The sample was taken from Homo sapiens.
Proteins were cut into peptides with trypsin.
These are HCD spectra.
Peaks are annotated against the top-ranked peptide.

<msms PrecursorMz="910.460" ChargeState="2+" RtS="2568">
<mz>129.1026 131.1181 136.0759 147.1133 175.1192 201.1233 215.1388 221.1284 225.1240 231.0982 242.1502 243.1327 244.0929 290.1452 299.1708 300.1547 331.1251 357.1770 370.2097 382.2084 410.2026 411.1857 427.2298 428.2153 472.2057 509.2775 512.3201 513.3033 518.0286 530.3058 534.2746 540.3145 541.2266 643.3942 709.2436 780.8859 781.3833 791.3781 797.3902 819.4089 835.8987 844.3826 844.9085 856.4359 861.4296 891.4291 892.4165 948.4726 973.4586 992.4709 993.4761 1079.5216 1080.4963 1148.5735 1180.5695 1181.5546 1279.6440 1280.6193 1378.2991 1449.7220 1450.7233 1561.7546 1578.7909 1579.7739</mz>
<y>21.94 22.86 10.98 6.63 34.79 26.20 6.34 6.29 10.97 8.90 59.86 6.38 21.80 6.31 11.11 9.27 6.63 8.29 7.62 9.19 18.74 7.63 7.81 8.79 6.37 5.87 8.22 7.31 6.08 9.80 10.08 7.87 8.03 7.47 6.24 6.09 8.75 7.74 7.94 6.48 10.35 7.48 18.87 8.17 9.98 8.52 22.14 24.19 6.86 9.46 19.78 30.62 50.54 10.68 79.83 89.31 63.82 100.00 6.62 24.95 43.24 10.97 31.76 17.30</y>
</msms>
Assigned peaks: 175.12 y1, 290.15 y2, 534.27 y4, 791.38 y6, 892.42 y7, 993.48 y8, 1080.50 y9, 1181.55 y10, 1280.62 y11, 1450.72 y13, 1578.79 y14, 242.15 b2, 370.21 b3, 427.23 b4, 540.31 b5, 1561.75 y14-NH3, 780.89 y14-H2O++, 781.38 y14-NH3++, 844.91 y15-H2O++, 225.12 b2-NH3, 410.20 b4-NH3, 512.32 a5, 201.12 internal-VT, 299.17 internal-QGI
Possible sequences:
#1 LQQGIVTSTTQQ(deam)MIDR (low)
#2 LQQGIVTSTTQ(deam)QMIDR (low)